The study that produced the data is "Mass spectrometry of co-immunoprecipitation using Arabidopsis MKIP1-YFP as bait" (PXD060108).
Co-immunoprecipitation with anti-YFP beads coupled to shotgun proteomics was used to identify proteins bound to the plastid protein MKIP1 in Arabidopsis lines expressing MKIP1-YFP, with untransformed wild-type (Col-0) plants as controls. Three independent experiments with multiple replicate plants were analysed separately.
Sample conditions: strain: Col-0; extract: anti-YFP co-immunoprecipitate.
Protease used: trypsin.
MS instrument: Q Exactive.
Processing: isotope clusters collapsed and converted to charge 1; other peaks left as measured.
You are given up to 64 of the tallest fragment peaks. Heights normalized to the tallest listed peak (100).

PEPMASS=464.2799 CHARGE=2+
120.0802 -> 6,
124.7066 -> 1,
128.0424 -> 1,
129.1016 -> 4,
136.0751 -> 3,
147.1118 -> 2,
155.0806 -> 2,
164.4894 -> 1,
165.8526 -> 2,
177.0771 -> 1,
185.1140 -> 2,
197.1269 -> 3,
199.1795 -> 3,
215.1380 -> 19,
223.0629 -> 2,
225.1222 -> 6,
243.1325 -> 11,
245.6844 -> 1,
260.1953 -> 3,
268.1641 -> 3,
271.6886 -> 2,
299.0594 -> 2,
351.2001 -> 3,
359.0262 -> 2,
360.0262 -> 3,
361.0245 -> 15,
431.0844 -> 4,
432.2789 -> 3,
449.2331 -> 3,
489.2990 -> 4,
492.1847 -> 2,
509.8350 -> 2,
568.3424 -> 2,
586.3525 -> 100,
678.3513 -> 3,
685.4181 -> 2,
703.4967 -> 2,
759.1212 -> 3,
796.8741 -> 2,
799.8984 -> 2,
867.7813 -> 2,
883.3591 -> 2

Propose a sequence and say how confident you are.
* ELVPGLTAK 99%

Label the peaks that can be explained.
{"147.11": "y1", "432.28": "y4", "489.30": "y5", "586.35": "y6", "685.42": "y7", "243.13": "b2", "129.10": "y1-H2O", "568.34": "y6-H2O", "225.12": "b2-H2O", "215.14": "a2", "155.08": "internal PG", "197.13": "internal VP", "268.16": "internal PGL"}

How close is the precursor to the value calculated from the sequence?
The deviation from the calculated m/z of 464.2791 is +1.7 ppm.

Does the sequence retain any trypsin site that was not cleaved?
There are none.

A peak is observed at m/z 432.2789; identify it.
The annotation at m/z 432.2789 is y4, which stands for the last 4 residues (LTAK), charge 1+.